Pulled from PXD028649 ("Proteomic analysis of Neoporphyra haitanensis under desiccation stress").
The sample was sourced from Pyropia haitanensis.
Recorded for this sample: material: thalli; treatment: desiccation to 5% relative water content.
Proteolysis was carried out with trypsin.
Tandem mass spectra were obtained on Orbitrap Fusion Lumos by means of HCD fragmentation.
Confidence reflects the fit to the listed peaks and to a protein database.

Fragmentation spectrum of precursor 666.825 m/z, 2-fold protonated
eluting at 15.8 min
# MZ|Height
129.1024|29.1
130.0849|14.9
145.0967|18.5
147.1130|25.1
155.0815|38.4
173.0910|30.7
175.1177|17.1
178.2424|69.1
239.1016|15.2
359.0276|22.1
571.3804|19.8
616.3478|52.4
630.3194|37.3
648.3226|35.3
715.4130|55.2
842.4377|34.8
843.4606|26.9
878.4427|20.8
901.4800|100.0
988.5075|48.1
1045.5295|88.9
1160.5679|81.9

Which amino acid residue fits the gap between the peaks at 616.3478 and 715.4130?
The gap equals 99.0652 and corresponds to valine (V), which has a residue mass of 99.0684.

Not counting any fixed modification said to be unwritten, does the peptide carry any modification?
No.

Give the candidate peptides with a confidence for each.
  ATDGSGEVEQIAR | high

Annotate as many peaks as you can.
a2 = 145.0967; b2-H2O = 155.0815; b2 = 173.0910; y1 = 175.1177; y5 = 616.3478; y6 = 715.4130; y8 = 901.4800; y9 = 988.5075; y10 = 1045.5295; y11 = 1160.5679

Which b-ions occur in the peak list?
b2.

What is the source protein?
Uncharacterized protein (I4F81_002749, A0ACC3BQA5, Pyropia yezoensis), residues 53 to 65.

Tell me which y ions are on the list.
y1, y5, y6, y8, y9, y10 and y11.

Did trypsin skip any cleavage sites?
No missed cleavages.